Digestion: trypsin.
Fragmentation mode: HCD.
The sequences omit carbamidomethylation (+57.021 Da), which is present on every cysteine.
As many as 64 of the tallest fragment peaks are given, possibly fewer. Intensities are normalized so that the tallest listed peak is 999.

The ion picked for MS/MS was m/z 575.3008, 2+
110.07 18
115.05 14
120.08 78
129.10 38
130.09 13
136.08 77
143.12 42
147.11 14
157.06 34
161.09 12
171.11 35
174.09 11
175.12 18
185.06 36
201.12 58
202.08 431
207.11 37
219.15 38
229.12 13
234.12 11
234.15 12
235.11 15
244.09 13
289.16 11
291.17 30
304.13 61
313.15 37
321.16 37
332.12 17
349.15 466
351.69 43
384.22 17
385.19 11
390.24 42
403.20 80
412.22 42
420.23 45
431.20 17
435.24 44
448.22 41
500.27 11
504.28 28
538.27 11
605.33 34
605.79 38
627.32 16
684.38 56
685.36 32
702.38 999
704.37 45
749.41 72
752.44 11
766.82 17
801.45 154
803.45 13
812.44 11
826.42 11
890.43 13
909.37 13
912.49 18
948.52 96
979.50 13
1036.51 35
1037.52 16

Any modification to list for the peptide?
No reportable modification.

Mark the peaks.
y1: 147.11
y2: 234.15
y3: 291.17
y4: 390.24
y5: 504.28
y6: 605.33
y7: 702.38
y7(2+): 351.69
y8: 801.45
y9: 948.52
b2: 202.08
b3: 349.15
b4: 448.22
y1-H2O: 129.10
y1-NH3: 130.09
b2-NH3: 185.06
b3-NH3: 332.12
b4-NH3: 431.20
a2: 174.09
a3: 321.16
a4: 420.23
internal-PTN: 313.15
internal-VPTN: 412.22
imm(F): 120.08

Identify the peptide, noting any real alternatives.
SNFVPTNVGSK
Certainty: 99%
Other contenders: -

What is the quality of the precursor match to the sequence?
Using the theoretical m/z of 575.2986, one obtains an error of +3.9 ppm.